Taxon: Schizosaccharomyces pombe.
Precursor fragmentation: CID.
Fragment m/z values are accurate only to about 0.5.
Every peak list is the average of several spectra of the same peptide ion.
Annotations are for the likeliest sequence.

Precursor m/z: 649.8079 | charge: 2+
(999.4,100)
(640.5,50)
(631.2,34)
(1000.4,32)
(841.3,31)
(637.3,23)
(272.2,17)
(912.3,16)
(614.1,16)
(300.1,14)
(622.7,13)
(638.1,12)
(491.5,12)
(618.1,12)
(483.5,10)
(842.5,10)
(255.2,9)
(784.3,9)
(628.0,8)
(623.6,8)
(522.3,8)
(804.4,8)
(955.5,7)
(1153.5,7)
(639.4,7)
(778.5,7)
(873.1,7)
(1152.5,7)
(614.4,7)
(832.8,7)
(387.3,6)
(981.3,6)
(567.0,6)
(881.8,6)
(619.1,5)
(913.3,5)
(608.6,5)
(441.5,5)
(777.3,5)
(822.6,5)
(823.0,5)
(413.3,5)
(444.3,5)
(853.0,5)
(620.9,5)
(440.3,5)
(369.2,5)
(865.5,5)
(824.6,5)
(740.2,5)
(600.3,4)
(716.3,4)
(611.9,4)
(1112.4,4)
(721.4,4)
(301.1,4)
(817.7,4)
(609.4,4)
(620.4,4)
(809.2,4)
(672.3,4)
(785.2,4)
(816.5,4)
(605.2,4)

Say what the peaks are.
a2 at 272.2, b2 at 300.1, b3-H2O at 369.2, b3 at 387.3, b4-H2O at 440.3, y4 at 522.3, y5 at 637.3, parent-H2O 2+ at 640.5, b7 at 777.3, y6 at 784.3, y6 isotope at 785.2, y7 at 841.3, y8 at 912.3, y8 isotope at 913.3, y9-H2O at 981.3, y9 at 999.4, y9 isotope at 1000.4, y10 at 1112.4, b10 at 1152.5

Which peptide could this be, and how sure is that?
WLSAGFDM[+15.9949]IDK
Match confidence: 0.99

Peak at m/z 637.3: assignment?
The peak at m/z 637.3 is y5: the last 5 residues (DMIDK), charge 1+.

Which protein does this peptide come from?
Pentatricopeptide repeat-containing protein 8, mitochondrial (ppr8, O94615), residues 384 to 394.

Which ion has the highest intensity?
Peak at m/z 999.4, assigned y9: the last 9 residues (SAGFDMIDK), charge 1+.